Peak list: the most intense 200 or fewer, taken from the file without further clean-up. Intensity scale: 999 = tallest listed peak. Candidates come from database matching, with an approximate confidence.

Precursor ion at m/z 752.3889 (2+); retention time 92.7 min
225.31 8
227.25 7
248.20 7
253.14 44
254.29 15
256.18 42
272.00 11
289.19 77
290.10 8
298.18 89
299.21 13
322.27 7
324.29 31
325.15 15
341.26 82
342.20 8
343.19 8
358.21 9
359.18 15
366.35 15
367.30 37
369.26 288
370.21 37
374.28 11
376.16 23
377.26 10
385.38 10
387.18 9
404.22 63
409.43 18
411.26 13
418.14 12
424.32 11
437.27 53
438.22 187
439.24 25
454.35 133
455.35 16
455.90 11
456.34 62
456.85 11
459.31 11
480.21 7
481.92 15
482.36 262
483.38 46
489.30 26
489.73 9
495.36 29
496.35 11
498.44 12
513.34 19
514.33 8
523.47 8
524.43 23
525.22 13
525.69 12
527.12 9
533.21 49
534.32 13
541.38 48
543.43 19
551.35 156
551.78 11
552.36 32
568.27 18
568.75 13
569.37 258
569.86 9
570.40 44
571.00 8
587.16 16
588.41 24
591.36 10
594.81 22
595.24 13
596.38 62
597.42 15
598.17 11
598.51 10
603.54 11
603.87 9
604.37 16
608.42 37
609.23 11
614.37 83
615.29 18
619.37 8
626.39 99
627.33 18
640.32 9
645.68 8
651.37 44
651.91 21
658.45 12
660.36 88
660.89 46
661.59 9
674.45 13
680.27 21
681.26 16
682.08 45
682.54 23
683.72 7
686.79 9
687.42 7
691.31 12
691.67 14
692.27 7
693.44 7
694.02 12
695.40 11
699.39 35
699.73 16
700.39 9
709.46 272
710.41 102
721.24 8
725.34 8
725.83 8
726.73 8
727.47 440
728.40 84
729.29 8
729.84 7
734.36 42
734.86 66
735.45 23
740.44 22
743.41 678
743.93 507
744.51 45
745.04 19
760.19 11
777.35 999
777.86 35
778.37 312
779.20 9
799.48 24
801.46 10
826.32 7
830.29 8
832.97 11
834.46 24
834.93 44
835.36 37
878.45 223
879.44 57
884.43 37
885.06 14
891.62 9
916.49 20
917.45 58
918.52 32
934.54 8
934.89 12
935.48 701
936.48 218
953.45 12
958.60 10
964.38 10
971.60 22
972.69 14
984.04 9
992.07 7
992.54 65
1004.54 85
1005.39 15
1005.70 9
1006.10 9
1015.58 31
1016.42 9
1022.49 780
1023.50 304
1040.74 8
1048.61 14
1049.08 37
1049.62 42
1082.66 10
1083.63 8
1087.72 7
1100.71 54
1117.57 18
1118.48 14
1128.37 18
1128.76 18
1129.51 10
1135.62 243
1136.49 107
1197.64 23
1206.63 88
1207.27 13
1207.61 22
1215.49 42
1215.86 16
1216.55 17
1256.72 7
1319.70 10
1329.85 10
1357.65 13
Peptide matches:
* LALALSGTPFEDNR | 0.99
Mods: none; Elemental formula: C66H106N18O22; Calculated mass: 1502.7729 Da; Cleavages seen: 11 of 13; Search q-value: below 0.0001; Protein: Glutathione transferase (AB1Y20_001821, A0AB34K9P9); Position in protein: 50-63; Species: Prymnesium parvum; Order taken from the database: L1-A2, N13-R14
Fragment annotation:
777.35	y_6
1022.49	y_9
935.48	y_8
743.41	parent-18^2
727.47	b_8
1023.50	y_9 iso1
369.26	b_4
709.46	b_8-18
482.36	b_5
569.37	b_6
1135.62	y_10
878.45	y_7
936.48	y_8 iso1
551.35	b_6-18
454.35	a_5
1136.49	y_10 iso1
710.41	b_8-18 iso1
626.39	b_7
298.18	b_3
1206.63	y_11
660.36	y_12^2
1004.54	y_9-18
728.40	b_8 iso1
341.26	a_4
289.19	y_2
404.22	y_3
917.45	y_8-18
879.44	y_7 iso1
1100.71	b_11
533.21	y_4
541.38	a_6
483.38	b_5 iso1
608.42	b_7-18
370.21	b_4 iso1
1197.64	b_12-18
971.60	b_10
680.27	y_5
627.33	b_7 iso1
1005.39	y_9-18 iso1
972.69	b_10 iso1
534.32	y_4 iso1
609.23	b_7-18 iso1

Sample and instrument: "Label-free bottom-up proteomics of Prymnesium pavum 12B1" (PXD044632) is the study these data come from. Derived from Prymnesium parvum. Recorded for this sample: strain: 12B1; material: lyophilized cell pellet; extract: tryptic peptides (urea/SDS lysate). For digestion, trypsin was used. Precursors were fragmented using CID; instrument: Orbitrap Fusion. Expect fragment mass errors of up to 0.5 m/z.